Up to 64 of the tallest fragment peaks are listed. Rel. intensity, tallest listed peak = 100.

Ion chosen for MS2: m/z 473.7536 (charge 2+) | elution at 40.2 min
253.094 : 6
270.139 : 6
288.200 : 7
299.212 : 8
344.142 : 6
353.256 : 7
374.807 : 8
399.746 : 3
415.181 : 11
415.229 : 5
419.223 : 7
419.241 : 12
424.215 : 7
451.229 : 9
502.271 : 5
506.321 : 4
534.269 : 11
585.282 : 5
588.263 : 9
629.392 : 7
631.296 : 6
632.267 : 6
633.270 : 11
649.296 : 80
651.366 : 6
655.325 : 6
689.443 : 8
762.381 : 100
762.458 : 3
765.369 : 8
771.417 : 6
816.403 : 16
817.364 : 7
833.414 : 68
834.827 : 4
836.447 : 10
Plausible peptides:
* LALDDMLR | high, 99%
Precursor error: -2.9 ppm
Matched intensity: 62%
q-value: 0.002
Protein: TonB dependent receptor (CCNA_03615, A0A0H3CDK2)
Protein positions: 80-87
Organism: Caulobacter vibrioides
Neutral mass: 945.493 Da
Termini: one end was not made by the enzyme
Identified fragments:
288.200 y2
344.142 int(LDD)
415.181 int(ALDD)
419.241 y3
534.269 y4
632.267 y5-NH3
649.296 y5
762.381 y6
833.414 y7

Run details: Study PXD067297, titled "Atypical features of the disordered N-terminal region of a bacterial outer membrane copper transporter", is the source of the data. The sample was taken from Caulobacter vibrioides NA1000. Sample details: strain: NA1000; medium: PYE. Enzyme used for proteolysis: trypsin. MS/MS acquired on timsTOF Pro.